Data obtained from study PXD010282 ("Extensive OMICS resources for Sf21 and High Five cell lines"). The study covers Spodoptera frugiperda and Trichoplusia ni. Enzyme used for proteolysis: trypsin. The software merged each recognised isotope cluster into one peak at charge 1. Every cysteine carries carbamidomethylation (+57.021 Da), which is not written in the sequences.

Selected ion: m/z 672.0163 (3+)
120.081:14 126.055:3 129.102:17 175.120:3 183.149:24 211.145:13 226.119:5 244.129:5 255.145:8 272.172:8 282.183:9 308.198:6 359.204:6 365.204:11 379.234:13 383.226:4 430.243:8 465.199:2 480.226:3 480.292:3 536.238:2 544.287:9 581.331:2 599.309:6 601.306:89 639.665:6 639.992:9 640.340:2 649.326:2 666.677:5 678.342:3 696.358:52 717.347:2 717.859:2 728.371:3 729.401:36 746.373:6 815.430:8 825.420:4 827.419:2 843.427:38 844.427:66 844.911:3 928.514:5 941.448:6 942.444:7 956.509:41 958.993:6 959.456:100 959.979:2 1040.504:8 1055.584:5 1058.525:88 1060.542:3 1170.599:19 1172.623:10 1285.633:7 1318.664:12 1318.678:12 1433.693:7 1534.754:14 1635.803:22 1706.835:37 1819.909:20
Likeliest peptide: PPLATTDFIVDDKGNASPR
Confidence in the match: highly likely
Chemical formula: C88H140N24O30; Cleavages seen: 18 of 18; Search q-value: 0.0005; Source protein: Protein transport protein Sec24C isoform X1 (LOC113498362, A0A7E5W0N1); Protein positions: 591-609; Organism: Trichoplusia ni; Order not shown by the fragments: none
Annotation: 120.081 (F immonium), 175.120 (y1), 183.149 (internal-PL-CO), 211.145 (internal-PL), 244.129 (internal-DK), 255.145 (y2-NH3), 272.172 (y2), 282.183 (internal-PLA), 308.198 (b3), 359.204 (y3), 365.204 (y7²⁺), 379.234 (b4), 430.243 (y4), 465.199 (internal-TTDF), 480.226 (y9²⁺), 544.287 (y5), 581.331 (b6), 599.309 (internal-PLATTD), 601.306 (y6), 639.665 (y18³⁺), 678.342 (b7-H2O), 696.358 (b7), 729.401 (y7), 815.430 (a8), 825.420 (b8-H2O), 843.427 (b8), 844.427 (y8), 844.911 (y16-H2O²⁺), 928.514 (a9), 941.448 (y9-H2O), 942.444 (y9-H2O isotope), 956.509 (b9), 958.993 (y18²⁺), 959.456 (y9), 1040.504 (y10-H2O), 1055.584 (b10), 1058.525 (y10), 1170.599 (b11), 1285.633 (b12), 1318.678 (y12), 1433.693 (y13), 1534.754 (y14), 1635.803 (y15), 1706.835 (y16), 1819.909 (y17)